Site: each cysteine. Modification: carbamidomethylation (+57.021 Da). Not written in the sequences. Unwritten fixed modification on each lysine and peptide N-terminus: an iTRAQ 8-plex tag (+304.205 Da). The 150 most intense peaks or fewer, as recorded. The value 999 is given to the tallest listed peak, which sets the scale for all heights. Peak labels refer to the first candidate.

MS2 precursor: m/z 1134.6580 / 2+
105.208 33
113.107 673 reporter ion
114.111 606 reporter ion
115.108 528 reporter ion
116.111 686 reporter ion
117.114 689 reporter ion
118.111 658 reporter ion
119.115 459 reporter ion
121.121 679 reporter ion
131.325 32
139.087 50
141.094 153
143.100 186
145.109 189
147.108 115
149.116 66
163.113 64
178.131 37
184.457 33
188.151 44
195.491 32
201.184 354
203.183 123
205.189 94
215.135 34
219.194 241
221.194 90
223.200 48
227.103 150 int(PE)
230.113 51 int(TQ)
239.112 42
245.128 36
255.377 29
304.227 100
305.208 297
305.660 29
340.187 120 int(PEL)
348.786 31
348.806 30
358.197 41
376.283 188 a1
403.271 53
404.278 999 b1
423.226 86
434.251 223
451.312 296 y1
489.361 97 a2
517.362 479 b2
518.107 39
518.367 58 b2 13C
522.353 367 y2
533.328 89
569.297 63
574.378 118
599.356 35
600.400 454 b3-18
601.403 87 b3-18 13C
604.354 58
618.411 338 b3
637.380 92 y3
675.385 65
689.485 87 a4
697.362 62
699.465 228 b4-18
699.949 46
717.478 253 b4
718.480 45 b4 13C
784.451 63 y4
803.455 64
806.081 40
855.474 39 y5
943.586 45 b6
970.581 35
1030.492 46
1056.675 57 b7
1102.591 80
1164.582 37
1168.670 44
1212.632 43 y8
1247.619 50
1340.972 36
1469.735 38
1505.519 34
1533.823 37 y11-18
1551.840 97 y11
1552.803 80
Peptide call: VLTVPELTQQAFDAK
P(correct): 99%
Other possibilities: none in contention
Molecular formula: C89[13C]14H170N24[15N]2O30
Calculated monoisotopic mass: 2267.2987 Da
Error: +1.2 ppm
Measured neutral mass: 2267.301 Da
Residues the ladder does not order: P5-E6, T8-Q10

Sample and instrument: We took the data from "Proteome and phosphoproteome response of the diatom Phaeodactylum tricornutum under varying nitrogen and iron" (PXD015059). The material is from Phaeodactylum tricornutum. Experimental condition: material: cells. The proteins underwent trypsin digestion. Acquisition was done on LTQ Orbitrap Velos.